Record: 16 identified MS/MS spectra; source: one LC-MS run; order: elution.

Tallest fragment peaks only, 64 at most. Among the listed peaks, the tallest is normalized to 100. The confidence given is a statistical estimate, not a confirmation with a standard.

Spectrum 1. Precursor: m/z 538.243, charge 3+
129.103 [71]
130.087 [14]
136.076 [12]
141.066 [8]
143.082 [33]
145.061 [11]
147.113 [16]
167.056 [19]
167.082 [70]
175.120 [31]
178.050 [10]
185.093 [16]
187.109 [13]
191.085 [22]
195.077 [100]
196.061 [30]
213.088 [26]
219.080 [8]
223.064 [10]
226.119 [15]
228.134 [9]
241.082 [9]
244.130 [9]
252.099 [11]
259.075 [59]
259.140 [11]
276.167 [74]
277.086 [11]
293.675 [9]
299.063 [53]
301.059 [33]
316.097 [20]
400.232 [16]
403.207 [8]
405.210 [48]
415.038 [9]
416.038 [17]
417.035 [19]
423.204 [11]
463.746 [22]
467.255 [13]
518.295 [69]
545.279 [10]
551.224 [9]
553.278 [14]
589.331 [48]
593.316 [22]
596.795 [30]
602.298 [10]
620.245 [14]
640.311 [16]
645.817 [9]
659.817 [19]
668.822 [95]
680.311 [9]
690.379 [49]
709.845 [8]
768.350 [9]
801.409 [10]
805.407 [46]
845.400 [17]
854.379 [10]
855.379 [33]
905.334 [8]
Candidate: EM[Oxidation]GSSGDKDTALETR
Match confidence: secure
Other contenders: none
Identified fragments: 175.120 y1 +R, 276.167 y2 +T, 405.210 y3 +E, 518.295 y4 +L, 589.331 y5 +A, 690.379 y6 +T, 805.407 y7 +D, 403.207 y7^2, 467.255 y8^2 +K, 553.278 y10^2 +GD, 596.795 y11^2 +S, 640.311 y12^2 +S, 668.822 y13^2 +G, 277.086 b2 +EM[Oxidation], 259.140 y2-17, 659.817 y13-18^2, 213.088 b2-64, 259.075 b2-18, 316.097 b3-18, 905.334 b9-18, 145.061 internal GS, 244.130 internal DK

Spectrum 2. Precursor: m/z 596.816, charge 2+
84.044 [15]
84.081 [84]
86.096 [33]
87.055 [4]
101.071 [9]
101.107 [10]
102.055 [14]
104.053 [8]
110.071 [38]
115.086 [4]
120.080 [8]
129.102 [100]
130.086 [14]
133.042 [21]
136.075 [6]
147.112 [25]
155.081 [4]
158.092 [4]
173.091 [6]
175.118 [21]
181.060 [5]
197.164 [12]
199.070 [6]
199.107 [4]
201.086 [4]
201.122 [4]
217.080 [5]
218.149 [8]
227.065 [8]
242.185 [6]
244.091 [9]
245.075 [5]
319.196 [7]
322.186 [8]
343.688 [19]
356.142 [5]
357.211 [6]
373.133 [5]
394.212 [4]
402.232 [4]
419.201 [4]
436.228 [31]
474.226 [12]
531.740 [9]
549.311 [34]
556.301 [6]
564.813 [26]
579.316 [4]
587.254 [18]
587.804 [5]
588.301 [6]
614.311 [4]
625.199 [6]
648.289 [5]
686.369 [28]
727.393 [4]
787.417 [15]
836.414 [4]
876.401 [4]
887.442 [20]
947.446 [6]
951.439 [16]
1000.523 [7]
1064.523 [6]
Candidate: KIDQELM[Oxidation]TAK
Match confidence: secure
Other contenders: none
Identified fragments: 147.112 y1 +K, 218.149 y2 +A, 319.196 y3 +T, 579.316 y5 +LM[Oxidation], 836.414 y7 +QE, 951.439 y8 +D, 1064.523 y9 +I, 242.185 b2 +KI, 357.211 b3 +D, 614.311 b5 +QE, 727.393 b6 +L, 129.102 y1-18, 130.086 y1-17, 201.122 y2-17, 402.232 y4-64, 887.442 y8-64, 1000.523 y9-64, 101.107 a1, 564.813 prec-64^2, 587.804 prec-18^2, 588.301 prec-17^2, 373.133 internal DQE, 84.044 immonium E-18, 84.081 immonium K-17, 86.096 immonium L/I, 101.071 immonium Q, 102.055 immonium E, 104.053 immonium M

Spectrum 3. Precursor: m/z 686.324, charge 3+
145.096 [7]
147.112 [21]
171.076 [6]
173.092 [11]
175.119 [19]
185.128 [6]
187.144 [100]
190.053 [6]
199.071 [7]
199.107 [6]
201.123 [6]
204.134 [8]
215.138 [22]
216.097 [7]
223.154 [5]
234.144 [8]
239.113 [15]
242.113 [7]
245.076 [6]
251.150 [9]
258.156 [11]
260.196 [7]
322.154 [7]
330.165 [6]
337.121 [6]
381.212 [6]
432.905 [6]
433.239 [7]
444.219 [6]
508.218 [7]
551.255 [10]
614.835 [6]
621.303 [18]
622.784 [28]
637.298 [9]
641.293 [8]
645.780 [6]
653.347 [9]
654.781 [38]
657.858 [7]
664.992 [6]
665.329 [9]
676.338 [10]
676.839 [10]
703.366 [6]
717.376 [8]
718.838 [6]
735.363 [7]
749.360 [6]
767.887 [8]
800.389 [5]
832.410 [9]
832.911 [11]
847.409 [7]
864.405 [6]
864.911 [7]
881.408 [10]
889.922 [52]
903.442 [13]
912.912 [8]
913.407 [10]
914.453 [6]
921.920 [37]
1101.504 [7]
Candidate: TLDEEARVHEQQLGEM[Oxidation]R
Match confidence: probable
Other contenders: none
Identified fragments: 175.119 y1 +R, 322.154 y2 +M[Oxidation], 508.218 y4 +GE, 621.303 y5 +L, 749.360 y6 +Q, 735.363 y12^2, 864.405 y14^2 +EE, 921.920 y15^2 +D, 215.138 b2 +TL, 330.165 b3 +D, 914.453 b8, 718.838 b12^2, 258.156 y2-64, 444.219 y4-64, 703.366 y12-64^2, 832.410 y14-64^2, 889.922 y15-64^2, 912.912 y15-18^2, 913.407 y15-17^2, 187.144 a2, 664.992 prec-64^3, 665.329 prec-64^3 M+1, 832.911 y14-64^2 M+1, 864.911 y14^2 M+1

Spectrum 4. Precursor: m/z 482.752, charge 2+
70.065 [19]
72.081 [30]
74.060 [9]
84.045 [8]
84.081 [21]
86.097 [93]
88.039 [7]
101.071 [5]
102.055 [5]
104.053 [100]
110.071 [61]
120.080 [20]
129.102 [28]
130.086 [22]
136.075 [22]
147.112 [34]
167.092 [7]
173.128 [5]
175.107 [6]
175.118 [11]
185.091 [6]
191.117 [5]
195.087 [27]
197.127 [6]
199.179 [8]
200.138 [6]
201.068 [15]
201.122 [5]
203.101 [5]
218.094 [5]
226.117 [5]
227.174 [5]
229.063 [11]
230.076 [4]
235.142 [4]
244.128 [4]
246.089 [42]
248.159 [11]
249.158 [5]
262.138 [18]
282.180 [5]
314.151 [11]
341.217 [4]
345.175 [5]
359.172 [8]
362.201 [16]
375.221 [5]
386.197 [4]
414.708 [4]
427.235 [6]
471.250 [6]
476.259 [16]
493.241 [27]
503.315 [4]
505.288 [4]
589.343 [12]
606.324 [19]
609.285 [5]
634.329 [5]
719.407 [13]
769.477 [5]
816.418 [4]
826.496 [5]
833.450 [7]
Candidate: MNLLMNTK
Match confidence: secure
Other contenders: none
Identified fragments: 147.112 y1 +K, 248.159 y2 +T, 362.201 y3 +N, 493.241 y4 +M, 606.324 y5 +L, 719.407 y6 +L, 833.450 y7 +N, 246.089 b2 +MN, 359.172 b3 +L, 129.102 y1-18, 130.086 y1-17, 345.175 y3-17, 816.418 y7-17, 229.063 b2-17, 218.094 a2, 199.179 internal LL-28, 227.174 internal LL, 341.217 internal NLL, 74.060 immonium T, 84.081 immonium K-17, 86.097 immonium L/I, 104.053 immonium M
Apparently also in the isolation window: HGPLALIDK [z=2] - 195.087 b2, 262.138 y2, 375.221 y3, 476.259 b5, 589.343 b6, 769.477 y7, 826.496 y8

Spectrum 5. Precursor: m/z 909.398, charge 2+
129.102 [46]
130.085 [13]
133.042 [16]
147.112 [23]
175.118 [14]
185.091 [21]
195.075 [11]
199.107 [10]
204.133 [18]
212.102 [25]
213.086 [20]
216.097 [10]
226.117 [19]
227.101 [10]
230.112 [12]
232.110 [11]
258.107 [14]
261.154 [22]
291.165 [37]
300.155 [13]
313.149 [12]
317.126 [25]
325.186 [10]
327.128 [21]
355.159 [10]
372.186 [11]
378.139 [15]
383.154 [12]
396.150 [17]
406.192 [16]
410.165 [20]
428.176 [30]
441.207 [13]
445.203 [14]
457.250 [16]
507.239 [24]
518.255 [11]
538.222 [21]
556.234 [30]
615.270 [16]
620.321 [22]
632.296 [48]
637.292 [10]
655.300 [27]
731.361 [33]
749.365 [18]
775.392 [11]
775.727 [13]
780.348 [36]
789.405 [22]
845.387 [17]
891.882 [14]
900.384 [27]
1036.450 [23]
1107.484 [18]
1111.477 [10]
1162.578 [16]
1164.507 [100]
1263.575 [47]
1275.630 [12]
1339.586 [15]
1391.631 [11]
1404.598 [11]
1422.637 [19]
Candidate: EEHGDEC[Carbamidomethyl]LVELTDSGK
Match confidence: secure
Other contenders: none
Identified fragments: 147.112 y1 +K, 204.133 y2 +G, 291.165 y3 +S, 406.192 y4 +D, 507.239 y5 +T, 620.321 y6 +L, 749.365 y7 +E, 1422.637 y13, 780.348 y14^2 +H, 396.150 b3 +EEH, 129.102 y1-18, 130.085 y1-17, 378.139 b3-18, 900.384 prec-18^2, 133.042 immonium C(cam)

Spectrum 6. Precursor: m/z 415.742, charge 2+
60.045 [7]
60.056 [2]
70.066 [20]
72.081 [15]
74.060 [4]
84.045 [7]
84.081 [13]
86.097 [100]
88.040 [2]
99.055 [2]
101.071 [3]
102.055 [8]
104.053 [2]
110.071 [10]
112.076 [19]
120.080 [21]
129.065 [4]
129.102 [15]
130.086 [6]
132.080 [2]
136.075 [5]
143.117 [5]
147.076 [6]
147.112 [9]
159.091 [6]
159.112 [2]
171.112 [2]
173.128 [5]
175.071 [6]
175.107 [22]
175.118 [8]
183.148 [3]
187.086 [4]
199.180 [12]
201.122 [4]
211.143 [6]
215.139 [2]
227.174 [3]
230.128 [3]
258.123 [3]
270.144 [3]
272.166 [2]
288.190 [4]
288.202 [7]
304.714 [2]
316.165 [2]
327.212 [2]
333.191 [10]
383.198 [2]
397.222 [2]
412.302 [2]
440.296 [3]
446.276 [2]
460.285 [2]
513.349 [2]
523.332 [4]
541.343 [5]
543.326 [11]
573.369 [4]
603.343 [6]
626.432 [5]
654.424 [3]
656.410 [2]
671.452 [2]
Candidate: SSLPLWK
Match confidence: secure
Other contenders: none
Identified fragments: 147.112 y1 +K, 333.191 y2 +W, 446.276 y3 +L, 543.326 y4 +P, 272.166 y4^2, 656.410 y5 +L, 175.071 b2 +SS, 129.102 y1-18, 130.086 y1-17, 316.165 y2-17, 270.144 b3-18, 60.045 a1, 147.076 a2, 173.128 internal SL-28, 183.148 internal LP-28, 201.122 internal SL, 211.143 internal LP, 397.222 internal PLW, 70.066 immonium P, 84.081 immonium K-17, 86.097 immonium L/I, 159.091 immonium W

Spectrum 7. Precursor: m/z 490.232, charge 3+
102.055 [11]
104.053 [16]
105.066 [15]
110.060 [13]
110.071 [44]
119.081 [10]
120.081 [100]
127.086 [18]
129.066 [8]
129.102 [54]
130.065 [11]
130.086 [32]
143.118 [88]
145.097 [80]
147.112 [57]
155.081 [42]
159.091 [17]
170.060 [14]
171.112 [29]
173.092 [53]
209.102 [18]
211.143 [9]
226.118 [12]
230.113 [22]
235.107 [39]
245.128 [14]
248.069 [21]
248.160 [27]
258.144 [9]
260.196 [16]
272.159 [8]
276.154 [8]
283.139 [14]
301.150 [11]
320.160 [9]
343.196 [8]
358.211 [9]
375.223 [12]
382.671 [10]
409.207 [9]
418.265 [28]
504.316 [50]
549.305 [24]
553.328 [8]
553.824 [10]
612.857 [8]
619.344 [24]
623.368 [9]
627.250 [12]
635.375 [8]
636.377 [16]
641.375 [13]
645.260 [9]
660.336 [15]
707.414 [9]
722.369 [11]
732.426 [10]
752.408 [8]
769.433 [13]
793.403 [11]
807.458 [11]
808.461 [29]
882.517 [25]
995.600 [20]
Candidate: DFAHSSFQMGLTK
Match confidence: probable
Other contenders: none
Identified fragments: 147.112 y1 +K, 248.160 y2 +T, 418.265 y4 +GL, 549.305 y5 +M, 645.260 b6, 129.102 y1-18, 130.086 y1-17, 660.336 y6-17, 627.250 b6-18, 235.107 a2, 272.159 internal GLT, 104.053 immonium M, 110.071 immonium H, 120.081 immonium F
Apparently also in the isolation window: ATATQLLQHPFIK [z=3] - 173.092 b2, 260.196 y2, 504.316 y4, 641.375 y5, 769.433 y6, 882.517 y7, 995.600 y8

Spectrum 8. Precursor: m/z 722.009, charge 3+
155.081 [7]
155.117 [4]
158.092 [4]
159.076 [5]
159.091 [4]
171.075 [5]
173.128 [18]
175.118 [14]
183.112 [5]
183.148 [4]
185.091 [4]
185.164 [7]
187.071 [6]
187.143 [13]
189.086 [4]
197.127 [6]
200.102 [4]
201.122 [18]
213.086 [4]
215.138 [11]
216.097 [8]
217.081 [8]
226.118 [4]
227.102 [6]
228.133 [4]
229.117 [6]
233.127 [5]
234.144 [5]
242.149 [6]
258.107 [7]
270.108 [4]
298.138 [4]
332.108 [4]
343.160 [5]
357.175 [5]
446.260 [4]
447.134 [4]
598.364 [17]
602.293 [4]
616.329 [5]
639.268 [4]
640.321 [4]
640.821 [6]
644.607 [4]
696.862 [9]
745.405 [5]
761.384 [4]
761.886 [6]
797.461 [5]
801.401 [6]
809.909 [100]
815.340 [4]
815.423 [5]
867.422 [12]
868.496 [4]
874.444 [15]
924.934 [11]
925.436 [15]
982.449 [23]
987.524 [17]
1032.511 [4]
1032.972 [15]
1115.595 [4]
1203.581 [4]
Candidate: VTDDDPELSTQELFNRER
Match confidence: secure
Other contenders: none
Identified fragments: 175.118 y1 +R, 640.321 y10^2, 696.862 y11^2 +L, 761.384 y12^2 +E, 809.909 y13^2 +P, 867.422 y14^2 +D, 924.934 y15^2 +D, 982.449 y16^2 +D, 1032.972 y17^2 +T, 201.122 b2 +VT, 158.092 y1-17, 801.401 y13-17^2, 183.112 b2-18, 298.138 b3-18, 173.128 a2, 171.075 internal ST-18, 185.091 internal DP-28, 189.086 internal ST, 213.086 internal DP, 217.081 internal TD, 227.102 internal PE, 258.107 internal QE, 332.108 internal TDD, 447.134 internal TDDD, 761.886 y12^2 M+1, 925.436 y15^2 M+1

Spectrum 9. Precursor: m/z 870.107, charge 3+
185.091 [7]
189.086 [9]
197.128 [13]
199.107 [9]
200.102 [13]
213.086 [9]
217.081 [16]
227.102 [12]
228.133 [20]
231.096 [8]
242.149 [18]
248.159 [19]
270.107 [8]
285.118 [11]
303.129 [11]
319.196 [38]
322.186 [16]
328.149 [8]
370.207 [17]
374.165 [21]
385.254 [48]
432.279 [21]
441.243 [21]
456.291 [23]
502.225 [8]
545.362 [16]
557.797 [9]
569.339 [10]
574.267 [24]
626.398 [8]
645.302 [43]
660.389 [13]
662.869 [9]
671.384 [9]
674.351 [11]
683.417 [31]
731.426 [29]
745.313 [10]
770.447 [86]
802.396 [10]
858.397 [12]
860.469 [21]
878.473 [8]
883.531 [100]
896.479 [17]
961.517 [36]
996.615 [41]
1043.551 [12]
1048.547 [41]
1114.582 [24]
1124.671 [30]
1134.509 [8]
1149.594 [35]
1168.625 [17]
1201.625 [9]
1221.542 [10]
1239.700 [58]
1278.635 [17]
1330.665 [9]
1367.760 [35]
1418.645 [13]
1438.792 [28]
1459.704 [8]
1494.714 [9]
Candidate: AAVQAKPETFASEETSTEADLLATK
Match confidence: secure
Other contenders: none
Identified fragments: 248.159 y2 +TK, 319.196 y3 +A, 432.279 y4 +L, 545.362 y5 +L, 660.389 y6 +D, 731.426 y7 +A, 860.469 y8 +E, 961.517 y9 +T, 1048.547 y10 +S, 1149.594 y11 +T, 1278.635 y12 +E, 1494.714 y14 +SE, 242.149 b3 +AAV, 370.207 b4 +Q, 441.243 b5 +A, 569.339 b6 +K, 896.479 b9 +PET, 1043.551 b10 +F, 1114.582 b11 +A, 557.797 b11^2, 1201.625 b12 +S, 1330.665 b13 +E, 1459.704 b14 +E, 322.186 y6-17^2, 878.473 b9-18, 328.149 internal PET

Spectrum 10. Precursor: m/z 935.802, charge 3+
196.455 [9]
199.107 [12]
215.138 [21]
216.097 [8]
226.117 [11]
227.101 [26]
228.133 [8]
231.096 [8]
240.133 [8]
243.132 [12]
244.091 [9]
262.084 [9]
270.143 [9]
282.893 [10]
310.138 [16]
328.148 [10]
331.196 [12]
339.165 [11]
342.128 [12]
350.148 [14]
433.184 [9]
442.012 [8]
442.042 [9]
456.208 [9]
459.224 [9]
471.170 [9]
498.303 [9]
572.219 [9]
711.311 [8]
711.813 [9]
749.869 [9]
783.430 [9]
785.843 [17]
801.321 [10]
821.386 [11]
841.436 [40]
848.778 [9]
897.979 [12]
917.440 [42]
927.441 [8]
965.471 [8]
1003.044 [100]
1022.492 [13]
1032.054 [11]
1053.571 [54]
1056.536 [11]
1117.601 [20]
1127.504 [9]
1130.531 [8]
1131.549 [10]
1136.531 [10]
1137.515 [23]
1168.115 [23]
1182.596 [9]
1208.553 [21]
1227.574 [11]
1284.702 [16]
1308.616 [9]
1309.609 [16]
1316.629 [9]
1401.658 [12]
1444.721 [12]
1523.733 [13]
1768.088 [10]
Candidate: [Acetyl]-SDPETQTPLIGGRPAINVPAAQGGSSSR
Match confidence: probable
Other contenders: none
Identified fragments: 917.440 y10, 459.224 y10^2, 841.436 y18^2, 897.979 y19^2 +I, 1003.044 y21^2 +PL, 1053.571 y22^2 +T, 1117.601 y23^2 +Q, 1168.115 y24^2 +T, 342.128 b3 +[Acetyl]-SDP, 471.170 b4 +E, 572.219 b5 +T, 801.321 b7 +QT, 228.133 internal IGG, 240.133 internal PAA, 310.138 internal PET-18, 328.148 internal PET, 456.208 internal PETQ

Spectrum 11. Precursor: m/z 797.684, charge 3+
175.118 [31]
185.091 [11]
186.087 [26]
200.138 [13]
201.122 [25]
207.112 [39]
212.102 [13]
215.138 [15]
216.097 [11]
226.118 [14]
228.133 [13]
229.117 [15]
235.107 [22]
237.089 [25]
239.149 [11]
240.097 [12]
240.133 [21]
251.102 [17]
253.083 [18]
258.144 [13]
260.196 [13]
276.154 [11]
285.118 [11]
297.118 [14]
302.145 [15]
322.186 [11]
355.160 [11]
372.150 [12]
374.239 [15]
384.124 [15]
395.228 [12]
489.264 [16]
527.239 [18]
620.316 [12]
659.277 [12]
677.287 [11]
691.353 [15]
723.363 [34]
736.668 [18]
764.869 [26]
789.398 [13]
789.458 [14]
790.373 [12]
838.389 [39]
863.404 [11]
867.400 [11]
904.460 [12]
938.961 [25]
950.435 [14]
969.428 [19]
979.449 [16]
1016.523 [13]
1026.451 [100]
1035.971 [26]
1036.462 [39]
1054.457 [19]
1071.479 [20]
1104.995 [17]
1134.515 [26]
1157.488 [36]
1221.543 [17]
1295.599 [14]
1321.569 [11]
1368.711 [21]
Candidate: QKWEQGQADYMGMDSFDNIK
Match confidence: probable
Other contenders: none
Identified fragments: 260.196 y2 +IK, 374.239 y3 +N, 489.264 y4 +D, 723.363 y6 +SF, 838.389 y7 +D, 969.428 y8 +M, 1026.451 y9 +G, 1157.488 y10 +M, 1071.479 b9, 239.149 b2-18, 240.133 b2-17, 867.400 b7-18, 1054.457 b9-17, 527.239 b9-18^2, 372.150 internal GQAD

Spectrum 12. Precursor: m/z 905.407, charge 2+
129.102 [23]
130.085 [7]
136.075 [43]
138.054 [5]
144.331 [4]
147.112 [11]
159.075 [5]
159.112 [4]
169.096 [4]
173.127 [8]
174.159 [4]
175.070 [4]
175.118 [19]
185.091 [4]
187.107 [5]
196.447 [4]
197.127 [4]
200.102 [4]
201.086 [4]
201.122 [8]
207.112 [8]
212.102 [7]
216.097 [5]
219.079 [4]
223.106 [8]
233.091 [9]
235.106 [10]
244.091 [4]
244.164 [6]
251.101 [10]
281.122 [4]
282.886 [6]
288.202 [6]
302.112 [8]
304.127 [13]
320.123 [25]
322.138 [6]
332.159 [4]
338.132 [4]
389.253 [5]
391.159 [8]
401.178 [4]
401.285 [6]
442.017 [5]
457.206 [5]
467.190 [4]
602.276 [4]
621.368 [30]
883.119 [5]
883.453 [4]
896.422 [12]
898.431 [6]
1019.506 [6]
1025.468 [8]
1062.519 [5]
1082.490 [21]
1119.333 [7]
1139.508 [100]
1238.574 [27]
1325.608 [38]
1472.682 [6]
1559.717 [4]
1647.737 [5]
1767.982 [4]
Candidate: YSSFSVGGEC[Carbamidomethyl]DGYLLR
Match confidence: secure
Other contenders: none
Identified fragments: 175.118 y1 +R, 288.202 y2 +L, 401.285 y3 +L, 621.368 y5 +GY, 896.422 y7 +C[Carbamidomethyl]D, 1025.468 y8 +E, 1082.490 y9 +G, 1139.508 y10 +G, 1238.574 y11 +V, 1325.608 y12 +S, 1472.682 y13 +F, 1559.717 y14 +S, 251.101 b2 +YS, 338.132 b3 +S, 233.091 b2-18, 320.123 b3-18, 467.190 b4-18, 223.106 a2, 159.112 internal SV-28, 169.096 internal SV-18, 175.070 internal SS, 187.107 internal SV, 207.112 internal SF-28, 235.106 internal SF, 244.091 internal GGE, 304.127 internal SSF-18, 322.138 internal SSF, 136.075 immonium Y

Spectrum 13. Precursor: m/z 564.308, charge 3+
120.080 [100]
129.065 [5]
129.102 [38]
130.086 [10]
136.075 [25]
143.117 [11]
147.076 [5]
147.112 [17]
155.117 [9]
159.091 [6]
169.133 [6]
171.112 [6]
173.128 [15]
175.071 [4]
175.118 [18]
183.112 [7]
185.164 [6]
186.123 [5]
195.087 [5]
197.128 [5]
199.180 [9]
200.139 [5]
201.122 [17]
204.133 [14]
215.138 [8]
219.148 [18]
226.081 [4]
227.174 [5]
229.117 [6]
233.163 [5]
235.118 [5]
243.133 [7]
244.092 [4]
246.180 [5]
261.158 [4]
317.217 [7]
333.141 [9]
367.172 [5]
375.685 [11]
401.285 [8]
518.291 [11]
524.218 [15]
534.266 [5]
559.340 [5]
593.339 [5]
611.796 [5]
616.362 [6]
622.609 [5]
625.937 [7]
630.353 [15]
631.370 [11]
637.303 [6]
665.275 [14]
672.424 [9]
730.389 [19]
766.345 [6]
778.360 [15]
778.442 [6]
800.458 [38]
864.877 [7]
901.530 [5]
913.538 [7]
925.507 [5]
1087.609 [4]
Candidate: FHHENIIGINDILR
Match confidence: probable
Other contenders: none
Identified fragments: 175.118 y1 +R, 401.285 y3 +IL, 630.353 y5 +ND, 800.458 y7 +GI, 913.538 y8 +I, 665.275 b5, 333.141 b5^2, 778.360 b6 +I, 637.303 b11-17^2, 120.080 immonium F
Apparently also in the isolation window: GHTNNLEFFLSNIGK [z=3] - 147.112 y1, 195.087 b2, 204.133 y2, 317.217 y3, 518.291 y5, 524.218 b5, 631.370 y6, 766.345 b7, 778.442 y7, 925.507 y8

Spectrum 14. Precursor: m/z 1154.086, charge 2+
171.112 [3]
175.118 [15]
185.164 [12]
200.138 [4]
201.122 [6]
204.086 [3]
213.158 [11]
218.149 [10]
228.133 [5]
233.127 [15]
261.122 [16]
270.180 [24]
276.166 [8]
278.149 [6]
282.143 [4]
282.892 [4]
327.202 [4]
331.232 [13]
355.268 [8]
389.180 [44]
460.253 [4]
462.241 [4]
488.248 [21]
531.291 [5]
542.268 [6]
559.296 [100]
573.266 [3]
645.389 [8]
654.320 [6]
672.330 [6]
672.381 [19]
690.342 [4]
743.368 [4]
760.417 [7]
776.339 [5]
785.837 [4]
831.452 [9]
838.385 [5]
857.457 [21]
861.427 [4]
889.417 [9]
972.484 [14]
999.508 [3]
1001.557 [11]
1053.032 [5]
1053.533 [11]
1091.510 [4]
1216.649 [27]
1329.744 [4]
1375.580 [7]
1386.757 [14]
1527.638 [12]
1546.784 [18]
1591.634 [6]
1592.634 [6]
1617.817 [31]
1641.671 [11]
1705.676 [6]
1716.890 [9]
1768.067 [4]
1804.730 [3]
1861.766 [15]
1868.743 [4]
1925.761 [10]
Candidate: TTPYQVAC[Carbamidomethyl]GISQGLADNTVIAK
Match confidence: secure
Other contenders: none
Identified fragments: 218.149 y2 +AK, 331.232 y3 +I, 645.389 y6 +NTV, 760.417 y7 +D, 831.452 y8 +A, 1001.557 y10 +GL, 1216.649 y12 +SQ, 1386.757 y14 +GI, 1546.784 y15 +C[Carbamidomethyl], 1617.817 y16 +A, 1716.890 y17 +V, 1053.032 y20^2 +PYQ, 690.342 b6, 1091.510 b10, 200.138 y2-18, 201.122 y2-17, 282.143 b3-18, 573.266 b5-18, 672.330 b6-18, 743.368 b7-18, 389.180 internal PYQ, 488.248 internal PYQV, 1053.533 y20^2 M+1

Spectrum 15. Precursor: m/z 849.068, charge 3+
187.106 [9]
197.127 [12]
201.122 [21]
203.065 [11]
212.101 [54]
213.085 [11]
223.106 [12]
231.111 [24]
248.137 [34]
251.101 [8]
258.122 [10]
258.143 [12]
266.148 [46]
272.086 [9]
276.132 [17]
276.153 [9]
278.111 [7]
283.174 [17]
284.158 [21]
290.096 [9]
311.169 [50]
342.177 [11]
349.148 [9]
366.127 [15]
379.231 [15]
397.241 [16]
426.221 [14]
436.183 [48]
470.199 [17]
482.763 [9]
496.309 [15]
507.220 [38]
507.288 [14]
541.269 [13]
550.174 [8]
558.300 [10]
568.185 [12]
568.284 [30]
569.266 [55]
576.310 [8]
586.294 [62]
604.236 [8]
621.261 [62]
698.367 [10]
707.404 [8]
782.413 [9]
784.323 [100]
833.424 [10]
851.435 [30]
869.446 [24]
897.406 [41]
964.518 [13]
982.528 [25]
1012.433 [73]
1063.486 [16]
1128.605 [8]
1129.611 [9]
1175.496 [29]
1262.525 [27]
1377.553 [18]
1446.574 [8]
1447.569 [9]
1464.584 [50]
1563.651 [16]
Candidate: QFPNVPVSIVSDSYDIYNAC[Carbamidomethyl]EK
Match confidence: secure
Other contenders: none
Identified fragments: 276.153 y2 +EK, 436.183 y3 +C[Carbamidomethyl], 507.220 y4 +A, 621.261 y5 +N, 784.323 y6 +Y, 897.406 y7 +I, 1012.433 y8 +D, 1175.496 y9 +Y, 1262.525 y10 +S, 1377.553 y11 +D, 1464.584 y12 +S, 1563.651 y13 +V, 276.132 b2 +QF, 586.294 b5 +PNV, 782.413 b7 +PV, 869.446 b8 +S, 982.528 b9 +I, 258.143 y2-18, 604.236 y5-17, 1446.574 y12-18, 1447.569 y12-17, 258.122 b2-18, 470.199 b4-17, 568.284 b5-18, 569.266 b5-17, 851.435 b8-18, 964.518 b9-18, 248.137 a2, 558.300 a5, 187.106 internal VS, 197.127 internal VP, 201.122 internal SI, 203.065 internal SD, 212.101 internal PN, 223.106 internal SY-28, 251.101 internal SY, 266.148 internal PVS-18, 272.086 internal SDS-18, 278.111 internal YN, 284.158 internal PVS, 290.096 internal SDS, 311.169 internal PNV, 349.148 internal YNA, 366.127 internal DSY, 397.241 internal PVSI, 496.309 internal PVSIV, 507.288 internal PNVPV

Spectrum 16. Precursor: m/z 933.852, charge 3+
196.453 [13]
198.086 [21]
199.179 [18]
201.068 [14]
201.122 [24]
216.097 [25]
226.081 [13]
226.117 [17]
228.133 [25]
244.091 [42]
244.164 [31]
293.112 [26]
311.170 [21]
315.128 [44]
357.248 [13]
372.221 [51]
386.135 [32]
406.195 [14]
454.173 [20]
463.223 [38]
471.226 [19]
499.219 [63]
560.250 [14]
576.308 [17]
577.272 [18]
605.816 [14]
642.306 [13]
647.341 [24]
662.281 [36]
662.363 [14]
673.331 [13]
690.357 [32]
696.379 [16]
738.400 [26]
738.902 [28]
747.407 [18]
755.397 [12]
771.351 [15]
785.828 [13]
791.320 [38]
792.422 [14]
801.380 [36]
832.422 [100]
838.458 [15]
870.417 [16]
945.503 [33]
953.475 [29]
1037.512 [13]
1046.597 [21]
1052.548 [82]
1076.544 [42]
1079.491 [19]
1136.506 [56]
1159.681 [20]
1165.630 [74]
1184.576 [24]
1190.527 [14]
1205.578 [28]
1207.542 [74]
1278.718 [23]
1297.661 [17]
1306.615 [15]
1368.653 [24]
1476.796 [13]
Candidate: NEAIDVEVVQLISTEILPFANFIPK
Match confidence: probable
Other contenders: none
Identified fragments: 244.164 y2 +PK, 357.248 y3 +I, 1046.597 y9, 1159.681 y10 +I, 1476.796 y13 +STE, 738.902 y13^2, 1278.718 y23^2, 244.091 b2 +NE, 315.128 b3 +A, 642.306 b6 +IDV, 771.351 b7 +E, 870.417 b8 +V, 226.081 b2-18, 216.097 a2

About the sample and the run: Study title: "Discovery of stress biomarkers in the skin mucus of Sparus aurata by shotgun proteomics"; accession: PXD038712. Organism of origin: Sparus aurata. Conditions of this sample: material: skin mucus; treatment: hypoxia. Proteins were digested with trypsin. Source instrument: Q Exactive.